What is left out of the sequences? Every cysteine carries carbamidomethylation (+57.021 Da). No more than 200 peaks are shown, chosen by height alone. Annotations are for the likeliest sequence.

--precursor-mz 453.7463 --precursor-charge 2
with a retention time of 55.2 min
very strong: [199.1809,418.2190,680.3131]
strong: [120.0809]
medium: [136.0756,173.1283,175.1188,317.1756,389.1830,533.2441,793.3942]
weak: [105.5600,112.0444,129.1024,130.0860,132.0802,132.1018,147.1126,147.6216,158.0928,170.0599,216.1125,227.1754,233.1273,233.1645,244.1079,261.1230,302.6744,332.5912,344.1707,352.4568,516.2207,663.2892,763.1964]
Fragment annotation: [(120.0809, "immonium F"), (158.0928, "y1-NH3"), (175.1188, "y1"), (199.1809, "a2"), (216.1125, "int. GW-CO"), (227.1754, "b2"), (244.1079, "int. GW"), (344.1707, "y2-NH3"), (418.2190, "y3"), (663.2892, "y5-NH3"), (680.3131, "y5"), (793.3942, "y6")]
First choice: IIDFGWR (prob. 75%) or IIFDGWR (prob. 15%)
These differ by one swap of neighbours.
Observed mass: 905.478 Da

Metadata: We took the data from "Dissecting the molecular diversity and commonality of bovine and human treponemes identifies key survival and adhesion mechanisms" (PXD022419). Recorded for this sample: organism: Treponema pedis; material: cell pellet. Enzyme: trypsin. The instrument used was Q Exactive.